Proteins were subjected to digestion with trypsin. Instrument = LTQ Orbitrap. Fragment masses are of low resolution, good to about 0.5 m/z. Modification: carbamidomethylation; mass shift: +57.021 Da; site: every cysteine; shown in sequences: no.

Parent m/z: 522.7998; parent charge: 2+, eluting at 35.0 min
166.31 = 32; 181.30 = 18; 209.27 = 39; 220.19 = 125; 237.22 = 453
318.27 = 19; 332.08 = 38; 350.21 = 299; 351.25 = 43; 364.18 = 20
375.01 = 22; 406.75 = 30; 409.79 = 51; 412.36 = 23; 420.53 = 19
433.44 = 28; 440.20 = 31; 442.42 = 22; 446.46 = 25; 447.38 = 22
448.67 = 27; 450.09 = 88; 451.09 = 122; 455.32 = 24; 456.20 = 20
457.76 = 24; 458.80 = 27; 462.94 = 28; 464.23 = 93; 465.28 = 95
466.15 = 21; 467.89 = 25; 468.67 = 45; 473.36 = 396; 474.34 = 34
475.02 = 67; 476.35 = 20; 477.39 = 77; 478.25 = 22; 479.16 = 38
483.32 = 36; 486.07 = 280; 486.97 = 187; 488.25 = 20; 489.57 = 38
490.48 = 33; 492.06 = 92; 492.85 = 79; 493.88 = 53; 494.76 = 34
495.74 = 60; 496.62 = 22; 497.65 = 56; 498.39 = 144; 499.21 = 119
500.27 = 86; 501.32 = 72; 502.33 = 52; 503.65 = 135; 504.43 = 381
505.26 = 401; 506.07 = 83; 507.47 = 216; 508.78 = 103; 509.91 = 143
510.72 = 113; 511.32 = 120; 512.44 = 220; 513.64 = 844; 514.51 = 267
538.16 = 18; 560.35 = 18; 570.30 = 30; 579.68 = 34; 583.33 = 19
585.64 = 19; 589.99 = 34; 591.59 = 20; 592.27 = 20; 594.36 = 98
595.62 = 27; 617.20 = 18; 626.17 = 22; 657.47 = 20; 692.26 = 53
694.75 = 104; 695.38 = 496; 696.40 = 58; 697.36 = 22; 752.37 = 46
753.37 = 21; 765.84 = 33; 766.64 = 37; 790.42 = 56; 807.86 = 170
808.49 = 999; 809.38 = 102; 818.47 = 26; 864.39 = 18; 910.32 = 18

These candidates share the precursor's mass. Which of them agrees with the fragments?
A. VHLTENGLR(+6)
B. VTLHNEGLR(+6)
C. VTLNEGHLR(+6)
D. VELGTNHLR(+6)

VHLTENGLR(+6), option A. Per candidate, the matched b and y ions number 11 for A, 7 for B, 5 for C and 4 for D.

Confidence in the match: 99%
Assignments: b2 at 237.22; b3 at 350.21; y3 at 351.25; y4 at 465.28; y4 isotope at 466.15; y8 2+ at 473.36; precursor-H2O 2+ at 513.64; y5 at 594.36; y6 at 695.38; y6 isotope at 696.40; y7-H2O at 790.42; y7 at 808.49; y7 isotope at 809.38